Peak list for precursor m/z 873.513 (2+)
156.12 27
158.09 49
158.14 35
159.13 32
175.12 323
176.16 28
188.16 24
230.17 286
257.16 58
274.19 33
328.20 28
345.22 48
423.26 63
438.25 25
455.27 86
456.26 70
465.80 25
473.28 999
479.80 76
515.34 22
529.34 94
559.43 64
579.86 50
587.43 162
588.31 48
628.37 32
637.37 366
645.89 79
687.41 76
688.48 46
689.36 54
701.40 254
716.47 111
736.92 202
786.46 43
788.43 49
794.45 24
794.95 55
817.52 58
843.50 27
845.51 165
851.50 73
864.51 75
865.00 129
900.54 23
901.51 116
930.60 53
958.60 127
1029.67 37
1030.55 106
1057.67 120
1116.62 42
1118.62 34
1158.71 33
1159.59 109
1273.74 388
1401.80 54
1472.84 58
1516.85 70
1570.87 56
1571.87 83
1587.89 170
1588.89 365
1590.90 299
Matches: {"(tmt)-K(tmt)EELVTDQAVR": "99%"}
Modifications: a TMT 6/10/11-plex tag on the N-terminus and a TMT 6/10/11-plex tag on K1
Chemical formula: C70[13C]8H134N18[15N]2O24
Calculated monoisotopic mass: 1745.0089 Da
Share of listed intensity explained: 74%
Bond coverage: 10 of 10
Organism: Drosophila melanogaster
Stretches of unproven order: none
Ion assignments: y1-NH3 at 158.09 | y1 at 175.12 | intact tag at 230.17 | y2-NH3 at 257.16 | y2 at 274.19 | y3-NH3 at 328.20 | y3 at 345.22 | y4-H2O at 455.27 | y4-NH3 at 456.26 | y4 at 473.28 | b5++ at 529.34 | a1 at 559.43 | b6++ at 579.86 | b1 at 587.43 | y5 at 588.31 | b7-H2O++ at 628.37 | b7++ at 637.37 | a2 at 688.48 | y6 at 689.36 | b8++ at 701.40 | b2 at 716.47 | b9++ at 736.92 | b10++ at 786.46 | y7 at 788.43 | a3 at 817.52 | b3 at 845.51 | p-H2O++ at 864.51 | p-NH3++ at 865.00 | y8 at 901.51 | a4 at 930.60 | b4 at 958.60 | a5 at 1029.67 | y9 at 1030.55 | b5 at 1057.67 | b6 at 1158.71 | y10 at 1159.59 | b7 at 1273.74 | b8 at 1401.80 | b9 at 1472.84

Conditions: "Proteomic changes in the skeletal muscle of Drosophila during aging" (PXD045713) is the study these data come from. Taxonomy: Drosophila melanogaster. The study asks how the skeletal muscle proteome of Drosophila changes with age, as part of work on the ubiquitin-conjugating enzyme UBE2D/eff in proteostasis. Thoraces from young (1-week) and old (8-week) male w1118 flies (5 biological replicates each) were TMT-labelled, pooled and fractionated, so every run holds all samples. Sample conditions: run type: fraction series; strain: w1118; material: thorax (skeletal muscle), male; mixed conditions: age 1 week and 8 weeks; fraction: 12. The proteins underwent trypsin digestion. Run on Orbitrap Fusion, fragmented with HCD.